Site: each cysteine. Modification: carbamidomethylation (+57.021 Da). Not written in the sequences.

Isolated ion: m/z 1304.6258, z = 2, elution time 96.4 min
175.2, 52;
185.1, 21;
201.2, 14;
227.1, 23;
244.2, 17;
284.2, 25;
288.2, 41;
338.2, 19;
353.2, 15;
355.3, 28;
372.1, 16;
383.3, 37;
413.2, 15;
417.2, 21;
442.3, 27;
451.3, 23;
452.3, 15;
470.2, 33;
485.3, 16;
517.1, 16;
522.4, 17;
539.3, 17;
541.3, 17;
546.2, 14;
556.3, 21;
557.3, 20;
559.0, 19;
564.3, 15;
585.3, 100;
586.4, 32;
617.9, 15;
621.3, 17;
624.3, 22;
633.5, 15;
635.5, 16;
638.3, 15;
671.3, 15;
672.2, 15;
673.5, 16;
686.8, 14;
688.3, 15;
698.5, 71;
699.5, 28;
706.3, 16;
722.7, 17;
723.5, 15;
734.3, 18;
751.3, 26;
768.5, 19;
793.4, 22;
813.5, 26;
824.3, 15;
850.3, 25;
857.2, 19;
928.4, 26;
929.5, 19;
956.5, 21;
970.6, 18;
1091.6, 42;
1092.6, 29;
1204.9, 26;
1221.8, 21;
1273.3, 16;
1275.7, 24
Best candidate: NGM(+15.99)DM(+15.99)GIVNAGQLAIYDDLPAELR
Match probability: 99%
Mods: oxidation on M3 and oxidation on M5
Precursor mass error: +2.4 ppm
Share of listed intensity explained: 43%
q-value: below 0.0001
Annotation: 175.2 = y1, 288.2 = y2, 585.3 = y5, 698.5 = y6, 813.5 = y7, 928.4 = y8, 1091.6 = y9, 1204.9 = y10, 1275.7 = y11, 638.3 = b6, 751.3 = b7, 850.3 = b8, 470.2 = y4-H2O, 621.3 = b6-NH3, 734.3 = b7-NH3, 417.2 = y3 or b4-NH3, 586.4 = y5 13C, 699.5 = y6 13C, 929.5 = y8 13C

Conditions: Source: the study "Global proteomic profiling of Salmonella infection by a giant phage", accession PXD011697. Recorded for this sample: organism: Salmonella enterica serovar Typhimurium; material: cells; medium: M9CA medium with glucose. The proteins were cleaved with trypsin. Data were collected on Orbitrap Fusion Lumos. Fragment masses are of low resolution, good to about 0.5 m/z.